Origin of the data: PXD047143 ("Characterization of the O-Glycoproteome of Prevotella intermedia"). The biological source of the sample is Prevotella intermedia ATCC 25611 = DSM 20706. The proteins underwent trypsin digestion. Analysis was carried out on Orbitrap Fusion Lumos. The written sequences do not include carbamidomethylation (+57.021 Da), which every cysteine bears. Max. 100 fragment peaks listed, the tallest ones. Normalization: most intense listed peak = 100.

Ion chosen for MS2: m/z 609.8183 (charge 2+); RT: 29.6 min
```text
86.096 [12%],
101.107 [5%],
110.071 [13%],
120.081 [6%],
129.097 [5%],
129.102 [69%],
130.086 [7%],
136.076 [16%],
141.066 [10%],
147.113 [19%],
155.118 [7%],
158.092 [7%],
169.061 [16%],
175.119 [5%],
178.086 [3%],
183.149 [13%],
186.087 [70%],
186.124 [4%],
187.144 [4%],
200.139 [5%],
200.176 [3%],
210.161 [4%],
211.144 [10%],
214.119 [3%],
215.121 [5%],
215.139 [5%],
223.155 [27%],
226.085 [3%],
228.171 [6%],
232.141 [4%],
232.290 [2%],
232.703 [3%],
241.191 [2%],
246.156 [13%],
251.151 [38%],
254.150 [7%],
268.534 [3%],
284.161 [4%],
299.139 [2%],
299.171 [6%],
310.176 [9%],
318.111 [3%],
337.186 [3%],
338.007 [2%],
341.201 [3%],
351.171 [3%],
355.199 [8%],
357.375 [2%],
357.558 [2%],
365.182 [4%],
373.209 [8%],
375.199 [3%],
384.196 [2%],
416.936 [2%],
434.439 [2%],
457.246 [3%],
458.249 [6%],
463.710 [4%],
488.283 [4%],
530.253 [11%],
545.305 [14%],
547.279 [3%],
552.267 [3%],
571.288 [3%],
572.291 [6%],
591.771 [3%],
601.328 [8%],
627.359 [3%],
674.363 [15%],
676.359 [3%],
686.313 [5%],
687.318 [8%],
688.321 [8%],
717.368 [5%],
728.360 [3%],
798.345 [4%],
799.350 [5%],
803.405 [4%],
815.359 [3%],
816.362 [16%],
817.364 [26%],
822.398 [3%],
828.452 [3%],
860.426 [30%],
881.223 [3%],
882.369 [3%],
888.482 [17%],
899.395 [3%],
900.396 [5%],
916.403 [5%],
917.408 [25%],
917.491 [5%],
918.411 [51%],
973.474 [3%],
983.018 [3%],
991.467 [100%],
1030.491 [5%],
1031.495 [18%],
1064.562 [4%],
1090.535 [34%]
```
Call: KVMGEWLEAR (0.99)
Mods: none
Formula: C54H87N15O15S
Calculated mass: 1217.6227 Da
Mass error: -0.5 ppm
Matched intensity: 27%
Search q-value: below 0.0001
Neutral mass: 1217.622 Da
Order not fixed by the main ion series: none
Peak assignments:
ion	m/z
imm(L/I)	86.096
a1	101.107
y1-17	158.092
y1	175.119
a2	200.176
b2-18	210.161
b2-17	211.144
b2	228.171
y2	246.156
MGE internal	318.111
b3-18	341.201
y3	375.199
y4	488.283
y5	674.363
y6	803.405
y7	860.426
b8	973.474
y8	991.467
y9	1090.535